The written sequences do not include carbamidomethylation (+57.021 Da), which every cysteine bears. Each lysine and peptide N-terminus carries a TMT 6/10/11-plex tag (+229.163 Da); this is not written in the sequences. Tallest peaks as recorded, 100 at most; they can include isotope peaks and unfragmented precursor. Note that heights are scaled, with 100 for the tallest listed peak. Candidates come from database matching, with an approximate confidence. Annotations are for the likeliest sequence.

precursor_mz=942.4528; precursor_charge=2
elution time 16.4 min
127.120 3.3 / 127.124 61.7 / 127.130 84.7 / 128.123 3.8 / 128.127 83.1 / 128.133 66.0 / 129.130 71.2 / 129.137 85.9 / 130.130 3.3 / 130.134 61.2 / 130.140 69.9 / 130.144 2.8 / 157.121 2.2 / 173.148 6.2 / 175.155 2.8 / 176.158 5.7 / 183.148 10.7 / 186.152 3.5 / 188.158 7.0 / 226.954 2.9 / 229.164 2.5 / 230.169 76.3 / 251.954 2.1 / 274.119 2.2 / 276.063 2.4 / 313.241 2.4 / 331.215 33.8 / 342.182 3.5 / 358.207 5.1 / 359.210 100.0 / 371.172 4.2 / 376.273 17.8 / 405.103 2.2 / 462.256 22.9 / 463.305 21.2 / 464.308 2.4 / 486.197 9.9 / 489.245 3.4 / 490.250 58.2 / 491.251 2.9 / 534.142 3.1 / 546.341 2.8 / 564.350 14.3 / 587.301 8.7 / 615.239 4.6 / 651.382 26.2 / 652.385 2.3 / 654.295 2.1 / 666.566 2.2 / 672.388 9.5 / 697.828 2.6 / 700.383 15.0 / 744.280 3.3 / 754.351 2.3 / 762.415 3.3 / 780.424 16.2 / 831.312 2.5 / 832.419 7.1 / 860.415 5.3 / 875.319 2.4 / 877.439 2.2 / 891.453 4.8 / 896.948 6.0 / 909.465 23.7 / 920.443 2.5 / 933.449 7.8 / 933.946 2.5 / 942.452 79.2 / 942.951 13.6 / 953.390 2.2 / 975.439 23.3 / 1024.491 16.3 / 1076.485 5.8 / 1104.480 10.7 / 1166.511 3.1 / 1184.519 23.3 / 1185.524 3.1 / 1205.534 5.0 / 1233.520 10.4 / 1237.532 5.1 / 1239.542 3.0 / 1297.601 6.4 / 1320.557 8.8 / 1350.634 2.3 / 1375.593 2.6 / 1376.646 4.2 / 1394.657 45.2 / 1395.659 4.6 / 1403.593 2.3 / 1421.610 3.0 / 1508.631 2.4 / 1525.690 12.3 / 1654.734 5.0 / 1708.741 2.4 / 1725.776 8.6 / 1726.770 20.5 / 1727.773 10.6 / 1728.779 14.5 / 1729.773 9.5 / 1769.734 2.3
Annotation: 376.273 [y_1], 463.305 [y_2], 564.350 [y_3], 651.382 [y_4], 780.424 [y_5], 909.465 [y_6], 1024.491 [y_7], 1184.519 [y_8], 1297.601 [y_9], 1394.657 [y_10], 697.828 [y_10 2+], 1525.690 [y_11], 359.210 [b_1], 490.250 [b_2], 587.301 [b_3], 700.383 [b_4], 860.415 [b_5], 975.439 [b_6], 1104.480 [b_7], 1233.520 [b_8], 1320.557 [b_9], 1421.610 [b_10], 1508.631 [b_11], 546.341 [y_3-H2O], 762.415 [y_5-H2O], 891.453 [y_6-H2O], 1166.511 [y_8-H2O], 1376.646 [y_10-H2O], 754.351 [y_11-H2O 2+], 1403.593 [b_10-H2O], 331.215 [a_1], 462.256 [a_2], 672.388 [a_4], 832.419 [a_5], 1076.485 [a_7], 1205.534 [a_8], 933.449 [parent-H2O 2+], 942.452 [parent 2+], 274.119 [internal-LC], 276.063 [internal-CD], 342.182 [internal-MPL], 371.172 [internal-PLC], 405.103 [internal-CDE], 486.197 [internal-PLCD], 534.142 [internal-CDEE], 615.239 [internal-PLCDE], 744.280 [internal-PLCDEE], 230.169 [whole tag], 127.120 [reporter], 127.124 [reporter], 127.130 [reporter], 128.123 [reporter], 128.127 [reporter], 128.133 [reporter], 129.130 [reporter], 129.137 [reporter], 130.130 [reporter], 130.134 [reporter], 130.140 [reporter], 130.144 [reporter], 464.308 [y_2 iso1], 491.251 [b_2 iso1], 652.385 [y_4 iso1], 933.946 [parent-H2O 2+ iso1], 942.951 [parent 2+ iso1], 1185.524 [y_8 iso1], 1395.659 [y_10 iso1]
Best match: EMPLCDEESTSK [0.99]
Mods: only the fixed ones
Theoretical neutral mass: 1882.9058 Da
Mass error: -7.8 ppm
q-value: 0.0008
Residues the ladder does not order: none

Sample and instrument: Peptides were produced with trypsin as the protease. The data were collected using HCD fragmentation.